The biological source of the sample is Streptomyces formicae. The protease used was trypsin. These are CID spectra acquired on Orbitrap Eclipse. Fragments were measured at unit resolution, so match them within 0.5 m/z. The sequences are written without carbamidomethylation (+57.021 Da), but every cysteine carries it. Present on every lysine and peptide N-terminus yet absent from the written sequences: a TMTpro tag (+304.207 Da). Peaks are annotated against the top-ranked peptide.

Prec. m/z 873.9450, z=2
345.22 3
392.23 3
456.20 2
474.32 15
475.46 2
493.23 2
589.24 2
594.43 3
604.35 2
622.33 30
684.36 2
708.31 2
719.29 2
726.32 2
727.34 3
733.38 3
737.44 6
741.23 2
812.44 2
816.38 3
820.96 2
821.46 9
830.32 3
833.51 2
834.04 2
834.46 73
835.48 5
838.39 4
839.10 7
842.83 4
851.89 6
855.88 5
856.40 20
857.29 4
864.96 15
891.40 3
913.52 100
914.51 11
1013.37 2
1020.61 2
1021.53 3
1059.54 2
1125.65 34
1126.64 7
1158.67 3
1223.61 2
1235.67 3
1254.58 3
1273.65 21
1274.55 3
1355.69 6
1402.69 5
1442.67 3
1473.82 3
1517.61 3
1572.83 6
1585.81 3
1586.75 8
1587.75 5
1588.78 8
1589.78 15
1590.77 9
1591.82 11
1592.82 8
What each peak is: y3 at 345.22, y4 at 474.32, y5 at 589.24, y8 at 856.40, y9 at 913.52, y11 at 1125.65, y12 at 1254.58, y13 at 1355.69, b1 at 392.23, b2 at 493.23, b3 at 622.33, b5 at 834.46, b6 at 891.40, b8 at 1059.54, b9 at 1158.67, b10 at 1273.65, b11 at 1402.69, b12 at 1473.82, b13 at 1572.83, y8-H2O at 838.39, b3-H2O at 604.35, b5-H2O at 816.38, a3 at 594.43, p-H2O++ at 864.96, b5 isotope at 835.48, y8 isotope at 857.29, y9 isotope at 914.51, y11 isotope at 1126.64, b10 isotope at 1274.55
Likeliest peptide: STEPDGPAVDEAVR (99%)
Modifications: only the fixed ones | Calculated mass: 1745.8756 Da | Explained intensity: 72% | Bond coverage: 11 of 13 | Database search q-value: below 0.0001 | Organism: Streptomyces formicae | Observed mass: 1745.875 Da